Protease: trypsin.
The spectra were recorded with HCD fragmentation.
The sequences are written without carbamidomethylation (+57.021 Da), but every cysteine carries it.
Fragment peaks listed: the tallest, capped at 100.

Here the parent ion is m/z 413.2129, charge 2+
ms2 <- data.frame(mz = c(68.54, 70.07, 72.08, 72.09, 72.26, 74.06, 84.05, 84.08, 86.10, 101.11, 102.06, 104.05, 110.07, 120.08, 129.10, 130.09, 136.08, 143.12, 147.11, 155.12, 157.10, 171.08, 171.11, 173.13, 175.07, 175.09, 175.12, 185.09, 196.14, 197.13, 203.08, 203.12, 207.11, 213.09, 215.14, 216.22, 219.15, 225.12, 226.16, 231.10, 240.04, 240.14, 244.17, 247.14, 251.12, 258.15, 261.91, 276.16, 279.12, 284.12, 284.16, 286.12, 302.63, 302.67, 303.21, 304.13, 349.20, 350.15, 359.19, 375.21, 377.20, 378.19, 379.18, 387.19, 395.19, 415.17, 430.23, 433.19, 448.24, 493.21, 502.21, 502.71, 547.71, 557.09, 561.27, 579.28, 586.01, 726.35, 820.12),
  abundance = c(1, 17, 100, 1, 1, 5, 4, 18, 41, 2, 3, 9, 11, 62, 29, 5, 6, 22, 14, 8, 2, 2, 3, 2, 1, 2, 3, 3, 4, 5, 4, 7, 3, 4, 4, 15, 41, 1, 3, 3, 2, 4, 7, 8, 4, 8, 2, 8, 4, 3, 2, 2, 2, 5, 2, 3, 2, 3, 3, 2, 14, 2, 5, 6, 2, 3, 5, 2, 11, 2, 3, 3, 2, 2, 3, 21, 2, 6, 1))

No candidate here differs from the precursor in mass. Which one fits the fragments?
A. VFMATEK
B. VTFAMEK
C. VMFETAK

The answer is A.

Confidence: confident, 99%
Fragment ions: 72.08 -> immonium V | 120.08 -> immonium F | 219.15 -> a2 | 129.10 -> y1-H2O | 579.28 -> y5 | 84.08 -> immonium K-NH3 | 377.20 -> y3 | 147.11 -> y1 | 448.24 -> y4 | 104.05 -> immonium M | 247.14 -> b2 | 276.16 -> y2 | 258.15 -> y2-H2O | 726.35 -> y6 | 430.23 -> y4-H2O | 74.06 -> immonium T | 130.09 -> y1-NH3 | 251.12 -> internal FM-CO | 84.05 -> immonium E-H2O | 203.08 -> internal MA | 213.09 -> internal TE-H2O | 279.12 -> internal FM | 102.06 -> immonium E | 350.15 -> internal FMA | 304.13 -> internal MAT | 561.27 -> y5-H2O | 231.10 -> internal TE | 359.19 -> y3-H2O | 286.12 -> internal MAT-H2O | 175.09 -> internal MA-CO | 101.11 -> immonium K